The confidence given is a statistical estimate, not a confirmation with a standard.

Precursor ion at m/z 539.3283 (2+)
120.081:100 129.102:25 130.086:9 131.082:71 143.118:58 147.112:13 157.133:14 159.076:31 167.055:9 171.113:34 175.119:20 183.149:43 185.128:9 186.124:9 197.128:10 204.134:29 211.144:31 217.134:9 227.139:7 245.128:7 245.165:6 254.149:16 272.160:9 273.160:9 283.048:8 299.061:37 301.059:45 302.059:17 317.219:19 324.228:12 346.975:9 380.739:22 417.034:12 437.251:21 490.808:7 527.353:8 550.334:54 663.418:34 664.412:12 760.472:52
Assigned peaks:
y1 +R	175.119
y3 +YV	437.251
y4 +L	550.334
y5 +L	663.418
y6 +P	760.472
y6^2+	380.739
b2 +AV	171.113
a2	143.118
internal PL-CO	183.149
internal PL	211.144
internal FP-CO	217.134
internal FP	245.128
internal PLL	324.228
immonium F	120.081
Top candidate: AVFPLLYVR, probability 99%
Precursor mass error: +3.5 ppm
Intensity explained: 52%
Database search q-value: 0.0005
Source protein: eEF1A lysine and N-terminal methyltransferase (METTL13, Q8N6R0)
Protein positions: 632-640
Taxon: Homo sapiens
Order not shown by the fragments: A1-V2, Y7-V8

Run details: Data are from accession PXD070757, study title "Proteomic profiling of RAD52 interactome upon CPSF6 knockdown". The sample under study is from Homo sapiens. Conditions of this sample: strain: HEK293T; material: cells; treatment: RAD52-FLAG bait; extract: anti-FLAG immunoprecipitation. Cleavage enzyme: trypsin. Instrument: Q Exactive (fragmentation by HCD).